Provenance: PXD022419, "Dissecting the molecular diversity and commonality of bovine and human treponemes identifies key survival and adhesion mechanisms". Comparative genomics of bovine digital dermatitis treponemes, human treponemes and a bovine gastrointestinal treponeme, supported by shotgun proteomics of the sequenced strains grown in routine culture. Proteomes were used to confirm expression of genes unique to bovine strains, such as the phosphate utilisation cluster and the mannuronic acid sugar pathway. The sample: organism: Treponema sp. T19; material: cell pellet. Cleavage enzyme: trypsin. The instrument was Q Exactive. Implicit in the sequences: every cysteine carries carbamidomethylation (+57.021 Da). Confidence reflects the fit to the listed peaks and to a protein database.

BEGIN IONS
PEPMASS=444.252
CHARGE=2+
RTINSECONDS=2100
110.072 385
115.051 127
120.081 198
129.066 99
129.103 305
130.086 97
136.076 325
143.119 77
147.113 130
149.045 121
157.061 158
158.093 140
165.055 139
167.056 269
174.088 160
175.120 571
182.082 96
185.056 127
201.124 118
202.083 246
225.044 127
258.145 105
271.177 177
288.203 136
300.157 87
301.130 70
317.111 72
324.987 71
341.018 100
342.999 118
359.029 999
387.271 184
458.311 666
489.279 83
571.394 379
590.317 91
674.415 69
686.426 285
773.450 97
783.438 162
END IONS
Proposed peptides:
1. NSDIAVLR, probability 0.99
Mods: none | Intensity explained: 42% | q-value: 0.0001 | Source protein: AFP-like domain-containing protein (HMPREF9195_00789, A0AA87TF72) | Location: 330-337 | Order not fixed by the main ion series: none
Explained peaks: y_1-NH3 at 158.093, a_2 at 174.088, y_1 at 175.120, b_2-NH3 at 185.056, b_2 at 202.083, y_2-NH3 at 271.177, y_2 at 288.203, internal-DIA at 300.157, b_3 at 317.111, y_3 at 387.271, y_4 at 458.311, y_5 at 571.394, y_6 at 686.426, y_7 at 773.450